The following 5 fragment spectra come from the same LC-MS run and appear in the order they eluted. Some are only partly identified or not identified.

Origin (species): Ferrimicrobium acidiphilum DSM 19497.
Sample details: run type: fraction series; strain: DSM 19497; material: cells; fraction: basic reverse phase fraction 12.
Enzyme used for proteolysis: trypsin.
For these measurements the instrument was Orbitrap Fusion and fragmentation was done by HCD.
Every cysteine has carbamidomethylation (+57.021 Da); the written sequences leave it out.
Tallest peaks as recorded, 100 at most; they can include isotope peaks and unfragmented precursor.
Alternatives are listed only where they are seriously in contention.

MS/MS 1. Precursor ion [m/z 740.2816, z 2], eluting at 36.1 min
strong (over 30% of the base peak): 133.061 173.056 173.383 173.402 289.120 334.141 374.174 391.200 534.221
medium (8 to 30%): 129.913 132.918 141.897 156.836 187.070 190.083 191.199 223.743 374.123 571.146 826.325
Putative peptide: unassigned

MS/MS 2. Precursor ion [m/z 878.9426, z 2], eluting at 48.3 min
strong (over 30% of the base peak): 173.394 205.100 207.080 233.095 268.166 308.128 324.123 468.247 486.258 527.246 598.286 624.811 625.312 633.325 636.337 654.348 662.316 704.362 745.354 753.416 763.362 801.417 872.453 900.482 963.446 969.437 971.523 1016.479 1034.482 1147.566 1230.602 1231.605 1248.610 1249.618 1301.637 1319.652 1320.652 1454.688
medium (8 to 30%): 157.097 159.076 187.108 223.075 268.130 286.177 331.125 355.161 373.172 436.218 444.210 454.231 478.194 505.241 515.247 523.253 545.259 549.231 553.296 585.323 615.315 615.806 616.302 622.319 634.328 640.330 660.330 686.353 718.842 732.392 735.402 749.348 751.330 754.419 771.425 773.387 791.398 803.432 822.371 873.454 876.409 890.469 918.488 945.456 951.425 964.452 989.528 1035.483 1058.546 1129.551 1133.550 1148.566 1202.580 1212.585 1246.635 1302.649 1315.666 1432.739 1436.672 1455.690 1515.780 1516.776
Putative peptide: none found

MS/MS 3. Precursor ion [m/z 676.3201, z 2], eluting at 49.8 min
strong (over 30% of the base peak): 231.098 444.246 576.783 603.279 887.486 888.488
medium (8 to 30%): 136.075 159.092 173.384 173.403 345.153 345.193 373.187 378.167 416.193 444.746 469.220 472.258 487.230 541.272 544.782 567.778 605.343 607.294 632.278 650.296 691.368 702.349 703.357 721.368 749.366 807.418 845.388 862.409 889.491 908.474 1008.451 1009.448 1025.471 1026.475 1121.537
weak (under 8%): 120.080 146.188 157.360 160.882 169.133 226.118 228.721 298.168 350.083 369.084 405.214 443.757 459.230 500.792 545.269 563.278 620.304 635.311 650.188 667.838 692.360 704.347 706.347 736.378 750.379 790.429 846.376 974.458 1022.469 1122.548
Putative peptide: no confident match

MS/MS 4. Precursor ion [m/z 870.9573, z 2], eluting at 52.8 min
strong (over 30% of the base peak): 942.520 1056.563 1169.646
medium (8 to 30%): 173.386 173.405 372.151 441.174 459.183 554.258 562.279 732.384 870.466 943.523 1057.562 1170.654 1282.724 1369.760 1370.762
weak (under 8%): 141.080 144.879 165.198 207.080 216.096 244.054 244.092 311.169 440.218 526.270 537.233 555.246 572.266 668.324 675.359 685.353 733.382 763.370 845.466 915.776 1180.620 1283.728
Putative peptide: no peptide assigned

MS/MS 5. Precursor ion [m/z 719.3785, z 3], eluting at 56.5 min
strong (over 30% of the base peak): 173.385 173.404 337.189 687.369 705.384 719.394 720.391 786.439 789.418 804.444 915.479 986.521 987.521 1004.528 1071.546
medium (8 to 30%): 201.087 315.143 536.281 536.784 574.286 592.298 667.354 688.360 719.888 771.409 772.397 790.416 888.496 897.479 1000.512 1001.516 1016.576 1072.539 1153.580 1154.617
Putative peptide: unknown